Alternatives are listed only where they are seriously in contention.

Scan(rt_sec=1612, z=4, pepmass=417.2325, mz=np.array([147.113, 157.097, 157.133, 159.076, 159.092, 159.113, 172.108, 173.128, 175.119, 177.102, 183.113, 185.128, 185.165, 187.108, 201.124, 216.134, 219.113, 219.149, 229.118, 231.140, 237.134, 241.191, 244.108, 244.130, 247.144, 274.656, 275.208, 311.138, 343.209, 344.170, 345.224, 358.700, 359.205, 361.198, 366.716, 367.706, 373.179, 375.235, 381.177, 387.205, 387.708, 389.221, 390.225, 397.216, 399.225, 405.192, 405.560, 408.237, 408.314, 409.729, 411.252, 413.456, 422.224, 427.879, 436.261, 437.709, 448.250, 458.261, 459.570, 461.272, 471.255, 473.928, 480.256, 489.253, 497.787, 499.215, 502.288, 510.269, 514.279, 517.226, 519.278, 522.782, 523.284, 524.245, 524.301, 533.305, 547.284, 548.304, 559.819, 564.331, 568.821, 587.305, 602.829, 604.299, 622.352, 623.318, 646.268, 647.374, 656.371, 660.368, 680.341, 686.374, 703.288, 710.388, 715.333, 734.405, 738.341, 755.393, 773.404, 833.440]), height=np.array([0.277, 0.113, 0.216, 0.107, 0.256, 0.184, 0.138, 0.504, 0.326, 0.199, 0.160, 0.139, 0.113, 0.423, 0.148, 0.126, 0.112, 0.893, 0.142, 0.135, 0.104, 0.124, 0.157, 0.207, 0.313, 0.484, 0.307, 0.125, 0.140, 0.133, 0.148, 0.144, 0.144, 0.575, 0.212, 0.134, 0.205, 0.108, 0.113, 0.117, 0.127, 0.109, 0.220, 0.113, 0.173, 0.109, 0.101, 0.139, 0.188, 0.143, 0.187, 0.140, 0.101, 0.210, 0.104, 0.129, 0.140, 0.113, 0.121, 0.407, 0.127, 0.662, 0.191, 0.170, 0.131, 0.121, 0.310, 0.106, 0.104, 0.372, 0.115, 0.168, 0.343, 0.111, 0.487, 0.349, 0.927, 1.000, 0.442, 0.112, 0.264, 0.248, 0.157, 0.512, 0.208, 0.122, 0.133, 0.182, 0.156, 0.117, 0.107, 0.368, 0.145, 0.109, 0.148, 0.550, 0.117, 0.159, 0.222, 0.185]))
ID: FVSKIEEVSVSADKK
Confidence in the match: firm
Molecular formula: C74H124N18O25
Calculated mass: 1664.8985 Da
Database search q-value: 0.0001
Source protein: HTH La-type RNA-binding domain-containing protein (TGME49_268950, S8G965)
Taxon: Toxoplasma gondii
Interpreted peaks: y1+ = 147.11 | y2+ = 275.21 | y4+ = 461.27 | y4++ = 231.14 | y5+ = 548.30 | y5++ = 274.66 | y6+ = 647.37 | y7+ = 734.41 | y7++ = 367.71 | y11++ = 602.83 | y13++ = 710.39 | y13+++ = 473.93 | b2+ = 247.14 | b7+ = 833.44 | b9++ = 510.27 | y3-NH3++ = 187.11 | y7-H2O++ = 358.70 | y8-H2O++ = 408.24 | a2+ = 219.15 | int(SKIE) = 458.26

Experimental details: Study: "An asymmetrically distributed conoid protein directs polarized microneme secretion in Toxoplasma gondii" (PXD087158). The sample comes from Toxoplasma gondii ME49. The digest was prepared with trypsin.